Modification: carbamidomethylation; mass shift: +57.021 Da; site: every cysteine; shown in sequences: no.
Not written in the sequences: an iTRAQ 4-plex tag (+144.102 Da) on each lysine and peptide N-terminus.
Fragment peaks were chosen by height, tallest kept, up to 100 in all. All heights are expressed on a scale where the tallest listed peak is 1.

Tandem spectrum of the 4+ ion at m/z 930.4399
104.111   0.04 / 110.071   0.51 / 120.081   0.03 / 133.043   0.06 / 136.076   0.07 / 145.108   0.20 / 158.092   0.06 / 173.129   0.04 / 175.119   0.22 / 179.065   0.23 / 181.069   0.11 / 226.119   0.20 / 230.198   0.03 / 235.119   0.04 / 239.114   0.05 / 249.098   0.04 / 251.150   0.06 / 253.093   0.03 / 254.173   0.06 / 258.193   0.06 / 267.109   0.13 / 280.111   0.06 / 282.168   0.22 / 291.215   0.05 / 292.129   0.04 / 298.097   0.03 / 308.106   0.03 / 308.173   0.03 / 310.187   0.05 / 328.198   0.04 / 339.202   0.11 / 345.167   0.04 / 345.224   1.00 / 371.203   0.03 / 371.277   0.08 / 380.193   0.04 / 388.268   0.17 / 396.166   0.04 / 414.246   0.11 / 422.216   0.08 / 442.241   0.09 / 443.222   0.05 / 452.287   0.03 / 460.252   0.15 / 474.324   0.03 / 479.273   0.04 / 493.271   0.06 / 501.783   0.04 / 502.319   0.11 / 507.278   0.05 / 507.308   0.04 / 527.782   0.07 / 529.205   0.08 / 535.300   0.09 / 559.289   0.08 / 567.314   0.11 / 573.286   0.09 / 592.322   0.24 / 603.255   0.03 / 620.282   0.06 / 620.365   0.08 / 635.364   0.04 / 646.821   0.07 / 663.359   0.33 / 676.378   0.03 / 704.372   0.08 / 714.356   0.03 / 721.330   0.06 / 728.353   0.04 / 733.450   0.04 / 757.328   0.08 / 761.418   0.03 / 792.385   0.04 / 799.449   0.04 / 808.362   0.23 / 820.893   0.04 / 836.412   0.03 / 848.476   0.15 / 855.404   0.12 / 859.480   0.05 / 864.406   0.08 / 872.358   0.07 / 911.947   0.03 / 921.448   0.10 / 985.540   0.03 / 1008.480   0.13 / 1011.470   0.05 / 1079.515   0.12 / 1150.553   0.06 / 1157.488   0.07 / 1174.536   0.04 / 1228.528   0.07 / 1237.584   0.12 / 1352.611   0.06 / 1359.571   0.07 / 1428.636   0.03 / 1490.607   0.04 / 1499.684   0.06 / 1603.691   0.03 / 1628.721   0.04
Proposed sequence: HPQILDHCFYQGSIIHEFDSAASISTCN(deam)GLR (prob. 99%)
Modified residues: deamidation on N28; Molecular formula: C159[13C]3H244N45[15N]O51S2; Calculated monoisotopic mass: 3717.7426 Da; Precursor error: -3.3 ppm; Explained intensity: 66%; Bond coverage: 26 of 30; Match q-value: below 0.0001; Protein: Disintegrin and metalloproteinase domain-containing protein 7 (Adam7, O35227); Position in protein: 100-130; Species: Mus musculus; Precursor neutral mass: 3717.730 Da; Residues whose order the peaks leave open: P2-Q3, I14-H16, G29-L30
Annotation:
175.119	y1
345.224	y3
460.252	y4
620.282	y5
721.330	y6
808.362	y7
921.448	y8
1008.480	y9
1079.515	y10
1150.553	y11
1237.584	y12
1352.611	y13
1499.684	y14
1628.721	y15
282.168	b1
507.278	b3
620.365	b4
733.450	b5
848.476	b6
985.540	b7
493.271	b7^2
573.286	b8^2
646.821	b9^2
728.353	b10^2
792.385	b11^2
820.893	b12^2
864.406	b13^2
158.092	y1-17
328.198	y3-17
442.241	y4-18
443.222	y4-17
603.255	y5-17
855.404	b13-18^2
911.947	b14-18^2
254.173	a1
226.119	internal PQ
239.114	internal HE-28
249.098	internal HE-18
251.150	internal IH
253.093	internal DH
267.109	internal HE
280.111	internal CF-28
292.129	internal YQ
298.097	internal HC
308.106	internal CF
339.202	internal PQI
380.193	internal IHE
452.287	internal PQIL
529.205	internal HEFD
567.314	internal PQILD
704.372	internal PQILDH
110.071	imm(H)
120.081	imm(F)
133.043	imm(C(cam))
136.076	imm(Y)
145.108	tag ion

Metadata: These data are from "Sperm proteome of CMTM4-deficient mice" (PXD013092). The sample comes from Mus musculus. Sample conditions: material: sperm; itraq mix: Cmtm4 knockout and wild type. Digest: trypsin. The mass spectrometer used for acquisition was Q Exactive.